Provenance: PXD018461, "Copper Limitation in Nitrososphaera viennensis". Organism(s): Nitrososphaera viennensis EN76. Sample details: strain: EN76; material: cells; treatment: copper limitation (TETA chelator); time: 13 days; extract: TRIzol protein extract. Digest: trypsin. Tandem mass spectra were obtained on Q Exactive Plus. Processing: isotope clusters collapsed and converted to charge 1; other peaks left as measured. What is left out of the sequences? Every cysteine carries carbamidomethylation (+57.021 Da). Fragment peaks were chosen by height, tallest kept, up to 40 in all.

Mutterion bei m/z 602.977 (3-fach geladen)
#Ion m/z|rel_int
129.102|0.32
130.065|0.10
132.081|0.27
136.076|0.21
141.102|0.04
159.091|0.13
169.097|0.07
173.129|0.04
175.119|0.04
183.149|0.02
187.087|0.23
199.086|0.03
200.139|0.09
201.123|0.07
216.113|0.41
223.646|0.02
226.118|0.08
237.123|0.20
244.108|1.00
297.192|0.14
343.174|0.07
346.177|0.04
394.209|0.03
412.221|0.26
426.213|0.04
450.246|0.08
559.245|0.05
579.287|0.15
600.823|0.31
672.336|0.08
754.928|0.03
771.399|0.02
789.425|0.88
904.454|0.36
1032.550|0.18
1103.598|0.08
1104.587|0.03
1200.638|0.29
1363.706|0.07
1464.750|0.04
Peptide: GWVTYPAKDPLEFQR
Certainty: firm
Alternatives: none in contention
Mods: none
Calculated monoisotopic mass: 1805.9101 Da
Bond coverage: 10 of 14
Species: Nitrososphaera viennensis
Residues whose order the peaks leave open: G1-W2, P6-A7, P10-L11, F13-Q14
Peaks accounted for: 136.076 imm(Y), 141.102 int PA-CO, 159.091 imm(W), 169.097 int PA, 173.129 int VT-CO, 175.119 y1, 200.139 int AK, 201.123 int VT, 216.113 a2, 244.108 b2, 297.192 int PAK, 343.174 b3, 412.221 int PAKD, 426.213 b4-H2O, 450.246 y3, 579.287 y4, 600.823 y10^2, 789.425 y6, 904.454 y7, 1032.550 y8, 1200.638 y10, 1363.706 y11, 1464.750 y12